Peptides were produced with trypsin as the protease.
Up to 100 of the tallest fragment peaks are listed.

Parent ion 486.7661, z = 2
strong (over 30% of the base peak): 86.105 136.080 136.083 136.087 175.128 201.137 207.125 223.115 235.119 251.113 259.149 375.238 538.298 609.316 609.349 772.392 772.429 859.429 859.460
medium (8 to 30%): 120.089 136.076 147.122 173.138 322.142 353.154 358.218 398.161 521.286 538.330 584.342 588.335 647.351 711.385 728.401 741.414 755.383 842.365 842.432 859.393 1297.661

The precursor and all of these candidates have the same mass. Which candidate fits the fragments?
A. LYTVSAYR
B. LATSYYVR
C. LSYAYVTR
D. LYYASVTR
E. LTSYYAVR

Chosen: C (LSYAYVTR). How many b and y ions match? 1 for A, 1 for B, 4 for C, 2 for D and 1 for E.

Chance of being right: 95%
Interpreted peaks: imm(Y) at 136.076; y3 at 375.238; y4 at 538.298; y6-NH3 at 755.383; y6 at 772.392; y7 at 859.429